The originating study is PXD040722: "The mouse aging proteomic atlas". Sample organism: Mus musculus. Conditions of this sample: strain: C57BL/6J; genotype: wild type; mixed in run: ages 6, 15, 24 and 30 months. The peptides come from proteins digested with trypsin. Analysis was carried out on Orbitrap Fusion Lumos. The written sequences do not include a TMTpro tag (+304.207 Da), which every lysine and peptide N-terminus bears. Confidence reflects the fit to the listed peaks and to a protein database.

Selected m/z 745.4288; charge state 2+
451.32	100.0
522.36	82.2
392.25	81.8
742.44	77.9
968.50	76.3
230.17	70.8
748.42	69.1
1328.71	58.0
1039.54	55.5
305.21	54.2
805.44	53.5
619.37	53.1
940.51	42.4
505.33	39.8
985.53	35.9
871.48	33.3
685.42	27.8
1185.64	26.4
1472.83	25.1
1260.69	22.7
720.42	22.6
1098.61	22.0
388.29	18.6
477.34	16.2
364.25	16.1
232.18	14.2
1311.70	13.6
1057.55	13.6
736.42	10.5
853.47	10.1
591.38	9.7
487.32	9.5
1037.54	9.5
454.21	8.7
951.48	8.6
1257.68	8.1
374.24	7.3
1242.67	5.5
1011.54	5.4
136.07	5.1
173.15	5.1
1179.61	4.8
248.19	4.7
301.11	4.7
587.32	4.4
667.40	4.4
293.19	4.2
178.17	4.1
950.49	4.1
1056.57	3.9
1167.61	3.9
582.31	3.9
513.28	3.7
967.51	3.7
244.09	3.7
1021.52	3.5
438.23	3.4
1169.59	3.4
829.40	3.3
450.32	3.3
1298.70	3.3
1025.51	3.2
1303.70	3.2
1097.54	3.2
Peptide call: SLNEGYAK, probability 0.99
Mods: only the fixed ones
Molecular formula: C54[13C]14H110N12[15N]4O20
Theoretical neutral mass: 1488.8433 Da
Mass error: -0.2 ppm
Share of listed intensity explained: 73%
Measured neutral mass: 1488.843 Da
Residues the ladder does not order: none
Fragment annotation:
136.07 → immonium Y
244.09 → int(NE)
301.11 → int(NEG)
305.21 → whole tag
364.25 → a1
392.25 → b1
451.32 → y1
477.34 → a2
487.32 → b2-H2O
505.33 → b2
522.36 → y2
591.38 → a3
619.37 → b3
685.42 → y3
720.42 → a4
736.42 → prec-H2O^2+
742.44 → y4
748.42 → b4
805.44 → b5
853.47 → y5-H2O
871.48 → y5
940.51 → a6
950.49 → b6-H2O
951.48 → b6-NH3
967.51 → y6-H2O
968.50 → b6
985.53 → y6
1011.54 → a7
1021.52 → b7-H2O
1039.54 → b7
1098.61 → y7